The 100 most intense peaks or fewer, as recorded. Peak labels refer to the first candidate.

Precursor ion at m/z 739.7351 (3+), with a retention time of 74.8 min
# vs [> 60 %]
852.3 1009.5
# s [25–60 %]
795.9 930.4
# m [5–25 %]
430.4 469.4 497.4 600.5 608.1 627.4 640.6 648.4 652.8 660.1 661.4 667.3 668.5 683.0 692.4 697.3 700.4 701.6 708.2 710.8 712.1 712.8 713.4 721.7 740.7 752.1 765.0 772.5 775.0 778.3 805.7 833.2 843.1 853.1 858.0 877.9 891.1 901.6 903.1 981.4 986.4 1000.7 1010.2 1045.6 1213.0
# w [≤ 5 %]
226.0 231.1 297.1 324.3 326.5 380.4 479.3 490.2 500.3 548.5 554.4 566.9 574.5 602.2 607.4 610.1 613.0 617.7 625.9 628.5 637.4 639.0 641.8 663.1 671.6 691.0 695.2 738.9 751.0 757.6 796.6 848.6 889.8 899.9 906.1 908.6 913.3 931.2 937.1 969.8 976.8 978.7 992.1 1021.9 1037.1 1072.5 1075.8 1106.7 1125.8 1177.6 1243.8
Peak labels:
1106.7,y11
1177.6,y12 +A
752.1,y15(2+) +PEV
795.9,y16(2+) +S
852.3,y17(2+) +L
901.6,y18(2+) +V
930.4,y19(2+) +G
1009.5,y21(2+) +GT
765.0,b16-H2O(2+)
Proposed sequence: TVGTGVLSPEVAKSYGATGPVAR
Certainty: firm, 99%
Mods: none
Precursor error: +1.5 ppm
Intensity explained: 36%
Bond coverage: 8 of 22
Organism: Haloferax volcanii
Measured neutral mass: 2216.183 Da
Order not fixed by the main ion series: T1-V2, G3-T4, P9-V11, K13-R23

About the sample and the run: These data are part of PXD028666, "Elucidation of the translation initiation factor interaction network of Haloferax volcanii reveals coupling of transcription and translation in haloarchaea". The sample was sourced from Haloferax volcanii. Conditions of this sample: material: cytoplasmic extract, nickel affinity eluate; extract: His6-tag co-affinity isolation, tryptic digest. Digestion protease: trypsin. Instrument and fragmentation method: LTQ Orbitrap Velos, CID. Fragment masses are of low resolution, good to about 0.5 m/z.